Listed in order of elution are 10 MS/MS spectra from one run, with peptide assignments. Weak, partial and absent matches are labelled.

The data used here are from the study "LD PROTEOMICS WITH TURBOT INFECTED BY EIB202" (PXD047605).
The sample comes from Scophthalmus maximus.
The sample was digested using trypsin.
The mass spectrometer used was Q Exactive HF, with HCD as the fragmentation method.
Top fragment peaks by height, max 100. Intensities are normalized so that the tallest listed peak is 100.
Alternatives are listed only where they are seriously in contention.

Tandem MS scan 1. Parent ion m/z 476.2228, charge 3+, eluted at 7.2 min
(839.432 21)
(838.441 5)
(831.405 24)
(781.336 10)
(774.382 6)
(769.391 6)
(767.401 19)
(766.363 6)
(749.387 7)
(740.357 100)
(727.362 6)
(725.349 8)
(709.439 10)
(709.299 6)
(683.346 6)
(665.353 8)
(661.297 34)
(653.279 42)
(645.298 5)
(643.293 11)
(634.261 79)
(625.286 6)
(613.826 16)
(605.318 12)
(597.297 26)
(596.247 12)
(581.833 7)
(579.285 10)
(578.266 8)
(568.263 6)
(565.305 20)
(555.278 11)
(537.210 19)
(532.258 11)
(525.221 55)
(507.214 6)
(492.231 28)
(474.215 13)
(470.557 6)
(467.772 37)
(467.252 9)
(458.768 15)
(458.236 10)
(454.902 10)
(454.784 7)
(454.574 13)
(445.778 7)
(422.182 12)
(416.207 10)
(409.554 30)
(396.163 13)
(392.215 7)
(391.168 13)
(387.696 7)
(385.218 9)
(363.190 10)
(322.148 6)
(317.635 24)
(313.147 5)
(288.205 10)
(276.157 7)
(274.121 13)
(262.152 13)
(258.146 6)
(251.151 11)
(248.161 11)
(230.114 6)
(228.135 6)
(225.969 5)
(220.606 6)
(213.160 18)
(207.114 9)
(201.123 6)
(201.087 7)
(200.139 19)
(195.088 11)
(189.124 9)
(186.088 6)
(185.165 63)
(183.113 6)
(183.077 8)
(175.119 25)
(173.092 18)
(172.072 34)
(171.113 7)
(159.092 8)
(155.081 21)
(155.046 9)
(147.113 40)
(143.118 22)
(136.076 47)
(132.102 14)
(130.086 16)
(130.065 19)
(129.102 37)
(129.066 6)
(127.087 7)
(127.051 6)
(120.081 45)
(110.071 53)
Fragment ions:
147.11,y1+ +K
248.16,y2+ +T
385.22,y3+ +H
532.26,y4+ +M(+15.99)
661.30,y5+ +E
774.38,y6+ +L
387.70,y6++
831.41,y7+ +G
416.21,y7++
645.30,y12++
195.09,b2+ +HG
525.22,b5+ +SWG
653.28,b7+ +AG
766.36,b8+ +L
129.10,y1-H2O+
130.09,y1-NH3+
597.30,y5-CH4SO+
643.29,y5-H2O+
322.15,y5-H2O++
767.40,y7-CH4SO+
838.44,y8-CH4SO+
507.21,b5-H2O+
625.29,a7+
186.09,int GAG
110.07,imm. H
159.09,imm. W
Candidate sequences: {"HGSWGAGLEM(+15.99)HTK": 0.99}
Explained intensity: 29%
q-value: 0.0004
Measured neutral mass: 1425.647 Da
Order not shown by the fragments: S3-G5

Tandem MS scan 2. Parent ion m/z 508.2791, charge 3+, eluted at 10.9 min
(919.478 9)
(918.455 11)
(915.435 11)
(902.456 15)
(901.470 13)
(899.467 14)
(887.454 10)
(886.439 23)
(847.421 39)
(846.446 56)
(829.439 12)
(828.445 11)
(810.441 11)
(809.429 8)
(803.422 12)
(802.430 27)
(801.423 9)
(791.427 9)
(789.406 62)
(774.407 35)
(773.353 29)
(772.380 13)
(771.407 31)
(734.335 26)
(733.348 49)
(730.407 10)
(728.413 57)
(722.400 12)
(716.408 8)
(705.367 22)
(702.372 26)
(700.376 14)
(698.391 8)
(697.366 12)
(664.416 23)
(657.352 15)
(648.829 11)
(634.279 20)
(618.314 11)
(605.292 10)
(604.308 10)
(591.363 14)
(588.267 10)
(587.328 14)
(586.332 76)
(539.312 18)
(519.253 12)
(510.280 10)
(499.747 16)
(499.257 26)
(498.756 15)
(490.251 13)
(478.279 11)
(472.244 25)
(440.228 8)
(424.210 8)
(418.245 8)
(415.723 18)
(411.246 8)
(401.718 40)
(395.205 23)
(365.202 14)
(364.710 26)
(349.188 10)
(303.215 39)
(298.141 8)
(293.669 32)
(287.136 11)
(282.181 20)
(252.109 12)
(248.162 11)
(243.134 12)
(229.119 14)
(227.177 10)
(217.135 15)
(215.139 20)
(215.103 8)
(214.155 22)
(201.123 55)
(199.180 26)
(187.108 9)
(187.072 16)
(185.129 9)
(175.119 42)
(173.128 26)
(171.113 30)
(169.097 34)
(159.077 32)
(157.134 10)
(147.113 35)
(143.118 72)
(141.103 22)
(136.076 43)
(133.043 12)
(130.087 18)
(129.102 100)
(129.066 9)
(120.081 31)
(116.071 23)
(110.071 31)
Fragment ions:
175.12,y1+ +R
303.22,y2+ +K
418.25,y3+ +D
586.33,y5+ +PA
293.67,y5++
801.42,y7+ +SQ
648.83,y11++
705.37,y12++ +L
227.18,b2+ +IL
478.28,b4+ +NH
591.36,b5+ +L
722.40,b6+ +M
809.43,b7+ +S
697.37,y6-NH3+
349.19,y6-NH3++
915.44,y8-NH3+
791.43,b7-H2O+
919.48,b8-H2O+
199.18,a2+
110.07,imm. H
Candidate sequences: {"ILNHLMSQPADKR": 0.99}
Explained intensity: 19%
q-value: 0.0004
Measured neutral mass: 1521.815 Da
Order not shown by the fragments: N3-H4, P9-A10

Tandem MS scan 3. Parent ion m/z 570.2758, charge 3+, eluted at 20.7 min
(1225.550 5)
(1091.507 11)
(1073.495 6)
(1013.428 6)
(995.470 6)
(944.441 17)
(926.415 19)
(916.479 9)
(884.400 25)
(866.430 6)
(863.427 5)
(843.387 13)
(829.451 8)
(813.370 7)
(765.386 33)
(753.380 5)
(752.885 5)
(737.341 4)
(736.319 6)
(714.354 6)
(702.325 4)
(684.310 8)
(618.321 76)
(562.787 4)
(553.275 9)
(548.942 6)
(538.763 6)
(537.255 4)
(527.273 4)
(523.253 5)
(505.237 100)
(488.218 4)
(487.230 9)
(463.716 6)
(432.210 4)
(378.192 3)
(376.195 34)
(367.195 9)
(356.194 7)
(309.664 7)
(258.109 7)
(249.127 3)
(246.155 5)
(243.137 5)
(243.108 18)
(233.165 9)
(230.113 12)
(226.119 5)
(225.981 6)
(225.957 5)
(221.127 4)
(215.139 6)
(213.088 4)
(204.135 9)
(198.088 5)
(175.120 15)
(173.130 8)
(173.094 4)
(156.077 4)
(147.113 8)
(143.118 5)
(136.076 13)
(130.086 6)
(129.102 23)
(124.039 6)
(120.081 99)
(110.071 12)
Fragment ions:
175.12,y1+ +R
376.20,y3+ +SN
505.24,y4+ +E
618.32,y5+ +I
309.66,y5++
765.39,y6+ +F
866.43,y7+ +T
995.47,y8+ +E
1225.55,y10+ +DD
243.11,b2+ +(+57.02)-AN
356.19,b3+ +L
714.35,b6+ +KDD
843.39,b7+ +E
944.44,b8+ +T
1091.51,b9+ +F
487.23,y4-H2O+
488.22,y4-NH3+
926.42,b8-H2O+
463.72,b8-H2O++
1073.50,b9-H2O+
537.26,b9-H2O++
702.33,b12-NH3++
120.08,imm. F
Candidate sequences: {"(+57.02)-ANLKDDETFIESNR": 0.70}
Measured neutral mass: 1707.806 Da

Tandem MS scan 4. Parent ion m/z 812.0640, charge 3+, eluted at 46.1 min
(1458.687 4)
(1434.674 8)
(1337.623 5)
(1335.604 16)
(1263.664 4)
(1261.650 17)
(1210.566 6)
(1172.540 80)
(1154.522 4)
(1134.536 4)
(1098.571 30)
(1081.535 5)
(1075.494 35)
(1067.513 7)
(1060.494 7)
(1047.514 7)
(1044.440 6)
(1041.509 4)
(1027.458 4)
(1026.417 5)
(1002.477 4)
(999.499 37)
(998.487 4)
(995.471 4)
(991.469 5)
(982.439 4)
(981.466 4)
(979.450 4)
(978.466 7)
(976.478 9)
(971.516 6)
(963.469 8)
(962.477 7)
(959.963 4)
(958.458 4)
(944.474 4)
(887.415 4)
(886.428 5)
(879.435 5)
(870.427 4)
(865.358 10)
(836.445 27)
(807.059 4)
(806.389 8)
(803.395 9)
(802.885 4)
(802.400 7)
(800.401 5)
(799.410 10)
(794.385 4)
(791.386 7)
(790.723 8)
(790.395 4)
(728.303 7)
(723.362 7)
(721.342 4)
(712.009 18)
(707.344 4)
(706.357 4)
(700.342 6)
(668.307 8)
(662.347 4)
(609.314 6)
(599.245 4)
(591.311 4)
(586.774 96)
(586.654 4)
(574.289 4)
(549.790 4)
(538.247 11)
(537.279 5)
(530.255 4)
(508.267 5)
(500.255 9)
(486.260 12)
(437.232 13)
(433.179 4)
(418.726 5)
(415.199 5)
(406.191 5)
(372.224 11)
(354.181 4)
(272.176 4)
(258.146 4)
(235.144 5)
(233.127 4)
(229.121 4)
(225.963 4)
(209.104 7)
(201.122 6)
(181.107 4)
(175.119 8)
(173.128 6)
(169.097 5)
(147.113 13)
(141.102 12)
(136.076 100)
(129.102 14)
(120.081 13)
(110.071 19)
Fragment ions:
147.11,y1+ +K
599.25,y4+ +YC(+57.02)E
728.30,y5+ +E
865.36,y6+ +H
433.18,y6++
1075.49,y8+ +PL
538.25,y8++
1172.54,y9+ +P
586.77,y9++
1335.60,y10+ +Y
668.31,y10++
1434.67,y11+ +V
963.47,y15++
1067.51,y17++ +HA
712.01,y17+++
437.23,b3+ +LWH
508.27,b4+ +A
609.31,b5+ +T
723.36,b6+ +N
836.45,b7+ +L
418.73,b7++
999.50,b8+ +Y
500.26,b8++
1098.57,b9+ +V
549.79,b9++
1261.65,b10+ +Y
129.10,y1-H2O+
258.15,y2-H2O+
1154.52,y9-H2O+
591.31,b5-H2O+
1081.54,b9-NH3+
272.18,a2+
971.52,a8+
181.11,int HA-CO
209.10,int HA
110.07,imm. H
136.08,imm. Y
Candidate sequences: {"LWHATNLYVYPPLHEYC(+57.02)EK at M+1": 0.99}
Explained intensity: 66%
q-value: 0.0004
Measured neutral mass: 2433.170 Da (M+1 peak)
Order not shown by the fragments: L1-W2, P12-L13, Y16-E18

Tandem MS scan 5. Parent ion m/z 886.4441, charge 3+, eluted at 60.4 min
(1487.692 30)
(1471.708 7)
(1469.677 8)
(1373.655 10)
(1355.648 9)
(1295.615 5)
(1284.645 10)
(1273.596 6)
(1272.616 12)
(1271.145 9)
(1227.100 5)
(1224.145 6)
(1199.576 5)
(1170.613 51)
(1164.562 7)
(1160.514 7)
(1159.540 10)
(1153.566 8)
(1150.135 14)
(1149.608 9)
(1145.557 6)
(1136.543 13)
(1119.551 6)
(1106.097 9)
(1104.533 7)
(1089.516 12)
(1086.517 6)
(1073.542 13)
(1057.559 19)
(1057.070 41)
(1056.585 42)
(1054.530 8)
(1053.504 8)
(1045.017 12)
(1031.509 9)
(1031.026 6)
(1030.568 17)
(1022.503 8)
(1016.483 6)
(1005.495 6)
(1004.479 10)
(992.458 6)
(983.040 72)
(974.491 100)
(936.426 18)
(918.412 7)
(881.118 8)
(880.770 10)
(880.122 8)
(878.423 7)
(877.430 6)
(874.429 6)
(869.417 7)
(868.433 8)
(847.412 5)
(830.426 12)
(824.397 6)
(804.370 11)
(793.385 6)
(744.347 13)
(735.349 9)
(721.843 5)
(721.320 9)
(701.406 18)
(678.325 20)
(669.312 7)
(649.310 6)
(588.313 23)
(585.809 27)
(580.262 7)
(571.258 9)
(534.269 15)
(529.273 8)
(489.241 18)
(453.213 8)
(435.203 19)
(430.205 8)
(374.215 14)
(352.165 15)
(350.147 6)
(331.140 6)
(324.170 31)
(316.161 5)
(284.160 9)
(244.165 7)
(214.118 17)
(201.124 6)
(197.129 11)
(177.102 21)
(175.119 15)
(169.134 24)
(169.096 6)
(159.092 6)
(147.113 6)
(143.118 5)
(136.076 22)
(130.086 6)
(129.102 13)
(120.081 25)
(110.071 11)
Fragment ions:
175.12,y1+ +R
374.22,y3+ +AQ
489.24,y4+ +D
588.31,y5+ +V
701.41,y6+ +L
830.43,y7+ +E
974.49,y9+ +SG
1073.54,y10+ +V
1170.61,y11+ +P
585.81,y11++
1284.65,y12+ +N
1053.50,y21++
1153.57,y23++ +TV
1227.10,y24++ +F
352.17,b2+ +(+57.02)-FF
453.21,b3+ +T
1159.54,b11+
580.26,b11++
1272.62,b12+ +L
1373.66,b13+ +T
1487.69,b14+ +N
744.35,b14++
1045.02,y21-NH3++
435.20,b3-H2O+
534.27,b4-H2O+
571.26,b11-H2O++
1355.65,b13-H2O+
678.33,b13-H2O++
1469.68,b14-H2O+
735.35,b14-H2O++
877.43,b17-NH3++
177.10,a1+
324.17,a2+
880.77,precursor-NH3+++
169.13,int VP-CO
197.13,int VP
201.12,int TV
284.16,int PVS
350.15,int PHD
110.07,imm. H
120.08,imm. F
Candidate sequences: {"(+57.02)-FFTVPHDGGGSLTNPVSGELVDAQR": 0.65}
Measured neutral mass: 2656.310 Da

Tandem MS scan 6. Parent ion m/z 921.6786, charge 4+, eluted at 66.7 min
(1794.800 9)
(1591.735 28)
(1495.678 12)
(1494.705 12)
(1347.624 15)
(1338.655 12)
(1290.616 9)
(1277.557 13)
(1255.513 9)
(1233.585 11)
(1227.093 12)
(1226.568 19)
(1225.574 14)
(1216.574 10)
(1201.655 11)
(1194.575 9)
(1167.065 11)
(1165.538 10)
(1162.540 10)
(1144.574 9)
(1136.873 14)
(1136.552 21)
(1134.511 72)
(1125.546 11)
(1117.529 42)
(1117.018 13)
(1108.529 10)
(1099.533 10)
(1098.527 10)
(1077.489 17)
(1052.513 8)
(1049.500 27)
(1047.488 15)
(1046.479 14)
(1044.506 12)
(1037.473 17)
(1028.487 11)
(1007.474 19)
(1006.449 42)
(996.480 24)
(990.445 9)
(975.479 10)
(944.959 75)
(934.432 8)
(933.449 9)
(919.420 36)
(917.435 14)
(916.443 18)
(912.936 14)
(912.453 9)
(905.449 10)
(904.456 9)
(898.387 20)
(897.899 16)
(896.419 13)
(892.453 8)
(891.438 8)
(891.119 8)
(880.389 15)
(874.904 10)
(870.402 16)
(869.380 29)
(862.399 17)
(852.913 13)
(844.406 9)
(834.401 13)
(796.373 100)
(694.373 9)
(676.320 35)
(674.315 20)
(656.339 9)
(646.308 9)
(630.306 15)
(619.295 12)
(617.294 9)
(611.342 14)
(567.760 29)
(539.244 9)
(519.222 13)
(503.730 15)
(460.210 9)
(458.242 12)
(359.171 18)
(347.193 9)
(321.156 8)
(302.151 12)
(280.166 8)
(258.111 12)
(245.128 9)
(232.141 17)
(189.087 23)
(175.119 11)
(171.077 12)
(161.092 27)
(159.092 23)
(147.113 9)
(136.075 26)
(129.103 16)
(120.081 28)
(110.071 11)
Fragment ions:
175.12,y1+ +R
232.14,y2+ +G
619.30,y5+ +SYH
676.32,y6+ +G
862.40,y7+ +W
919.42,y8+ +G
460.21,y8++
1006.45,y9+ +S
503.73,y9++
1077.49,y10+ +A
539.24,y10++
1134.51,y11+ +G
567.76,y11++
1233.59,y12+ +V
617.29,y12++
1290.62,y13+ +G
1347.62,y14+ +G
674.32,y14++
1494.71,y15+ +F
1591.74,y16+ +P
796.37,y16++
852.91,y17++ +L
896.42,y18++ +S
944.96,y19++ +P
630.31,y19+++
1125.55,y22++ +M(+15.99)TL
1049.50,y30+++
1098.53,y31+++ +F
1117.53,y32+++ +G
1165.54,y34+++ +SG
189.09,b2+ +TS
1794.80,b17+
897.90,b17++
1046.48,b20++ +PSL
1225.57,b24++
844.41,y17-NH3++
1117.02,y22-NH3++
171.08,b2-H2O+
258.11,b3-H2O+
519.22,b6-H2O+
1037.47,b20-H2O++
1216.57,b24-H2O++
1495.68,b30-NH3++
161.09,a2+
245.13,int PF
302.15,int PFG
359.17,int PFGG
458.24,int PFGGV
110.07,imm. H
120.08,imm. F
136.08,imm. Y
159.09,imm. W
Candidate sequences: {"TSSGGFC(+57.02)SNDGILHM(+15.99)TLPSLPFGGVGASGWGSYHGR at M+1": 0.98}
Explained intensity: 65%
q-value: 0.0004
Measured neutral mass: 3682.685 Da (M+1 peak)
Order not shown by the fragments: T1-S2, S3-G4, C7-H14, M15-L17, S32-H34

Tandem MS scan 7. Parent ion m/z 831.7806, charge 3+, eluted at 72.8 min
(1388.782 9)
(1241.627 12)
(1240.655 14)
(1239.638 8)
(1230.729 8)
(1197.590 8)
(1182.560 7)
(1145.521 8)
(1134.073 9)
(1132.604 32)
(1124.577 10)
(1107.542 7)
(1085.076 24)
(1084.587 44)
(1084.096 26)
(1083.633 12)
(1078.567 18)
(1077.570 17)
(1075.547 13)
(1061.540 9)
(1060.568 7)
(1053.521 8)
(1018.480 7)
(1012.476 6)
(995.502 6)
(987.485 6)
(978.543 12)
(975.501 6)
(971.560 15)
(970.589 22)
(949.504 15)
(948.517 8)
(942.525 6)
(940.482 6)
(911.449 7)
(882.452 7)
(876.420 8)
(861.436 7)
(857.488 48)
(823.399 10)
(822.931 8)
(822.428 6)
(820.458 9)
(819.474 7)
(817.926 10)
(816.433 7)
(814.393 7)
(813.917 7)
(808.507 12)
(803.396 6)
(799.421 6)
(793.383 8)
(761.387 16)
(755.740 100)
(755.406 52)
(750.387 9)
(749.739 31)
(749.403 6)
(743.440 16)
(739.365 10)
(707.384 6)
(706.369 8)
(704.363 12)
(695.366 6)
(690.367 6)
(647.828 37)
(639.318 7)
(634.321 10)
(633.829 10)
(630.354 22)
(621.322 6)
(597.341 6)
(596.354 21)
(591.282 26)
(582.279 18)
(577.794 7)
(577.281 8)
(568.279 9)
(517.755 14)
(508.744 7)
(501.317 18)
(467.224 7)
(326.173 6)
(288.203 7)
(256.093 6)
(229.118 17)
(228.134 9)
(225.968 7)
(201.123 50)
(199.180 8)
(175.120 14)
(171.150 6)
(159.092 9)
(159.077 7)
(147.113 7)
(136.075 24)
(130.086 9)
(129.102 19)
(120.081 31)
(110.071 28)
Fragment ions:
175.12,y1+ +R
288.20,y2+ +I
501.32,y5+ +GGV
630.35,y6+ +E
743.44,y7+ +L
857.49,y8+ +N
1083.63,y10+ +LI
1230.73,y11+ +F
1388.78,y13+ +GT
820.46,y15++ +NH
1084.10,y20++
1132.60,y21++ +P
755.41,y21+++
229.12,b2+ +DL
326.17,b3+ +P
1053.52,b20++
1075.55,y20-NH3++
987.49,b18-H2O++
201.12,a2+
110.07,imm. H
120.08,imm. F
755.74,y21+++ M+1
Candidate sequences: {"DLPPDTTLNHGTFLINLEGGVIR at M+1": 0.99}
Explained intensity: 38%
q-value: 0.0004
Measured neutral mass: 2492.320 Da (M+1 peak)
Order not shown by the fragments: D1-L2, P4-L8, N9-H10, G11-T12

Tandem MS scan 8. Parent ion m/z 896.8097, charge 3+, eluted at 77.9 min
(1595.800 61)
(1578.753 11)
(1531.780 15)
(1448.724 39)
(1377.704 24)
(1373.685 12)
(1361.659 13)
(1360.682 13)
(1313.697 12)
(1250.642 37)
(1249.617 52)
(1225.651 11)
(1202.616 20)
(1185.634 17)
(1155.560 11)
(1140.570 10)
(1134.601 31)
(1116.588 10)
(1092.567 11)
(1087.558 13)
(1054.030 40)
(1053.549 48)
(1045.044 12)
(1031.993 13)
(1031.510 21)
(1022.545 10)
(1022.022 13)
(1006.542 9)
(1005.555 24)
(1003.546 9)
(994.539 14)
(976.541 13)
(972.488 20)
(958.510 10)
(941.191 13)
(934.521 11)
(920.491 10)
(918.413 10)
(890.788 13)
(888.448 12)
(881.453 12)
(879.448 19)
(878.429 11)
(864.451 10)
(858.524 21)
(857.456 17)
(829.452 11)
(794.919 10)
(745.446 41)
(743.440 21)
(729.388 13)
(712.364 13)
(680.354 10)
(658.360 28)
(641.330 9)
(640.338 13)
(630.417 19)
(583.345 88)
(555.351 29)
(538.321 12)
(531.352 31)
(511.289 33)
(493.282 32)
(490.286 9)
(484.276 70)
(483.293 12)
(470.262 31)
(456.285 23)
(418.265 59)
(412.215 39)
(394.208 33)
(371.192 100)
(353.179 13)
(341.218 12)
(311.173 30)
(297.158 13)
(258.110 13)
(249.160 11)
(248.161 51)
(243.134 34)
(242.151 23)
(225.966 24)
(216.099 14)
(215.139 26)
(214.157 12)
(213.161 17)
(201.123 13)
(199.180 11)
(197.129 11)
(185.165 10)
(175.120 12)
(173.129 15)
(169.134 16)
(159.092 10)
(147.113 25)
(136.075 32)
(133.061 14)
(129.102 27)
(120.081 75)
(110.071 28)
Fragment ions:
147.11,y1+ +K
248.16,y2+ +T
418.27,y4+ +GI
531.35,y5+ +I
630.42,y6+ +V
745.45,y7+ +D
858.52,y8+ +I
1005.56,y9+ +M(+15.99)
1134.60,y10+ +E
1249.62,y11+ +D
1377.70,y12+ +Q
1448.72,y13+ +A
1595.80,y14+ +F
1053.55,y19++
243.13,b2+ +LE
371.19,b3+ +Q
484.28,b4+ +L
583.35,b5+ +V
994.54,b9+
129.10,y1-H2O+
201.12,y4-NH3++
1116.59,y10-H2O+
1185.63,y11-CH4SO+
1313.70,y12-CH4SO+
1360.68,y12-NH3+
680.35,y12-H2O++
1578.75,y14-NH3+
1045.04,y19-NH3++
353.18,b3-H2O+
976.54,b9-H2O+
215.14,a2+
555.35,a5+
169.13,int VP-CO
185.17,int LV-CO
197.13,int VP
213.16,int LV
214.16,int QL-CO
216.10,int NT
242.15,int QL
258.11,int EQ
311.17,int PVN
341.22,int QLV
412.22,int PVNT
470.26,int EQLV
511.29,int PVNTV
658.36,int PVNTVF
120.08,imm. F
Candidate sequences: {"LEQLVPVNTVFAQDEM(+15.99)IDVIGITK": 0.75}
Measured neutral mass: 2687.407 Da

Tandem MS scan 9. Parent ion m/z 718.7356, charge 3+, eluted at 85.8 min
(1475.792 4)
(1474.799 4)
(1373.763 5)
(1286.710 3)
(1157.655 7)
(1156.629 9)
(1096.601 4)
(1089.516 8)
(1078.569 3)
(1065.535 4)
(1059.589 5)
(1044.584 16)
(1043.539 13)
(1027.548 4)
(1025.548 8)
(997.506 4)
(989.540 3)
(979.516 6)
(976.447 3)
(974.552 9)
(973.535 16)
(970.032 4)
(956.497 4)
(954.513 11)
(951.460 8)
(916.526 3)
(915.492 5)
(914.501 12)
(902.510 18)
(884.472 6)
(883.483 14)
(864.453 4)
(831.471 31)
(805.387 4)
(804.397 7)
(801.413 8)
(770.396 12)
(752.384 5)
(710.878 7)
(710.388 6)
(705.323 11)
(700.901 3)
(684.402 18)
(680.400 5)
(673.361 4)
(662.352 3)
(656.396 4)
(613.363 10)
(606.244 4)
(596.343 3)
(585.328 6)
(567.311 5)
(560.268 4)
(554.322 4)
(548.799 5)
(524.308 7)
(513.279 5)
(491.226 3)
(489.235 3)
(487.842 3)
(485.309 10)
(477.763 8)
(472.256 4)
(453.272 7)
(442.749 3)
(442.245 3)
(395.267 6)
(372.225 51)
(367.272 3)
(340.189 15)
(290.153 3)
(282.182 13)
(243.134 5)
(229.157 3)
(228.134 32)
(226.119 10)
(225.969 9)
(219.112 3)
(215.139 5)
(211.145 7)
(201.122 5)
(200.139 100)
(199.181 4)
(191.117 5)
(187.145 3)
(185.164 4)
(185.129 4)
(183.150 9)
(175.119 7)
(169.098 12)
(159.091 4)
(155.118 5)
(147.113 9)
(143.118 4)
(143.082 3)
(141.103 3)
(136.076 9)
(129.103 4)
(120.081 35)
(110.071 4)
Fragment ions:
147.11,y1+ +K
372.23,y3+ +PQ
485.31,y4+ +I
613.36,y5+ +Q
684.40,y6+ +A
831.47,y7+ +F
902.51,y8+ +A
973.54,y9+ +A
1044.58,y10+ +A
1157.66,y11+ +I
1286.71,y12+ +E
1373.76,y13+ +S
1474.80,y14+ +T
915.49,y17++ +IEI
228.13,b2+ +(+57.02)-GL
567.31,b5+ +PIE
680.40,b6+ +I
997.51,b9+ +TSE
129.10,y1-H2O+
596.34,y5-NH3+
1027.55,y10-NH3+
979.52,b9-H2O+
200.14,a2+
143.08,int AA
183.15,int LP-CO
185.13,int IA
187.15,int IT-CO
191.12,int AF-CO
211.15,int LP
215.14,int IT
219.11,int AF
226.12,int PQ
243.13,int IE
340.19,int PIE
453.27,int LPIE
554.32,int PIEIT
120.08,imm. F
1475.79,y14+ M+1
Candidate sequences: {"(+57.02)-GLPIEITSEIAAAFAQIPQK": 0.70}
Measured neutral mass: 2153.185 Da

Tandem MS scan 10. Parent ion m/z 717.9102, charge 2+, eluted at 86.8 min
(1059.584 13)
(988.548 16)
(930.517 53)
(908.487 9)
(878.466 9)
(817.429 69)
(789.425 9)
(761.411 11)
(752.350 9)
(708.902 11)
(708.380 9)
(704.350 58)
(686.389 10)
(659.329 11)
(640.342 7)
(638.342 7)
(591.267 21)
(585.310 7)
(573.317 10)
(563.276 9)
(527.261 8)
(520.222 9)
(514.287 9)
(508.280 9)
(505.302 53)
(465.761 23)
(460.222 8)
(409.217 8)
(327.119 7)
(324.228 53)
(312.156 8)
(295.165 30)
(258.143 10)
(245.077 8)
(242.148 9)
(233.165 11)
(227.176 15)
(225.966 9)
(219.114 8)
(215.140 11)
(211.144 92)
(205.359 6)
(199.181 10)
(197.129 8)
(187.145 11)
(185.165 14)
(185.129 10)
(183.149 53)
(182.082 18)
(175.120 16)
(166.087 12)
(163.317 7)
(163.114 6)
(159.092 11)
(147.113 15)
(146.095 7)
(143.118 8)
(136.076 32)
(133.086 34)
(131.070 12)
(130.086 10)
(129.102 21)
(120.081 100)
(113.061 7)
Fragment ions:
182.08,y1+ +Y
295.17,y2+ +L
505.30,y4+ +PL
520.22,b5+
591.27,b6+ +A
704.35,b7+ +I
817.43,b8+ +L
930.52,b9+ +I
527.26,b6-CH4SO+
708.90,precursor-H2O++
324.23,int LIP
136.08,imm. Y
Candidate sequences: {"MLM(+15.99)GAAILIPLLY": 0.75, "M(+15.99)LMGAAILIPLLY": 0.25}
Measured neutral mass: 1433.806 Da